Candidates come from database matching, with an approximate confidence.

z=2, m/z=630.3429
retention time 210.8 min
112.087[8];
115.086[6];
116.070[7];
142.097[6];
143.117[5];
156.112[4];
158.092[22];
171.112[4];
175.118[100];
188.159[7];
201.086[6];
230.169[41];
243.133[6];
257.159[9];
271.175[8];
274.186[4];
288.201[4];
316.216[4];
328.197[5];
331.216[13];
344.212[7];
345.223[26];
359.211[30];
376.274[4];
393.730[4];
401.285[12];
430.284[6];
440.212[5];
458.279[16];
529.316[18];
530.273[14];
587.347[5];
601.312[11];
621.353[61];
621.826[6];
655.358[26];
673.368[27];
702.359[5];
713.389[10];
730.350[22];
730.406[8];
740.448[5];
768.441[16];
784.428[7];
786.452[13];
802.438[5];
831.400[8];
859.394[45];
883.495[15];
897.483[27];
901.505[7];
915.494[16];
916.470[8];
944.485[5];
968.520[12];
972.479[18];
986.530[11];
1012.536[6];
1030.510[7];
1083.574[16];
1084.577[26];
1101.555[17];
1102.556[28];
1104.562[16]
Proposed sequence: (tmt)-NGEAEELLR (prob. 99%)
Calculated mass: 1258.6720 Da
Precursor error: -0.6 ppm
Backbone bonds with an ion: 7 of 8
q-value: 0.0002
Source protein: Uncharacterized protein (CHLRE_16g656200v5, A0A2K3CT72)
Neutral mass: 1258.671 Da
Residues whose order the peaks leave open: G2-E3
Identified fragments: 112.087 immonium R-NH3, 158.092 y1-NH3+, 175.118 y1+, 230.169 whole tag, 271.175 y2-NH3+, 288.201 y2+, 316.216 a1+, 344.212 b1+, 401.285 y3+, 530.273 b3+, 601.312 b4+, 621.826 precursor-NH3++, 702.359 a5+, 730.350 b5+, 730.406 y6+, 831.400 a6+, 859.394 b6+, 916.470 y8+, 944.485 a7+, 972.479 b7+

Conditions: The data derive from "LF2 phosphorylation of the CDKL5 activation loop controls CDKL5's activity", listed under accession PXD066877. Taxonomy: Chlamydomonas reinhardtii. Flagella proteins separated by SDS-PAGE, in-gel trypsin digestion, TMT 6-plex labelling, high-pH reversed-phase fractionation (8 fractions) or Fe-NTA phosphopeptide enrichment; nanoLC C18 on Q Exactive Plus or Orbitrap Fusion. The sample: method: TMT 6-plex, Q Exactive Plus. Digestion was done with trypsin. Fragmentation = HCD.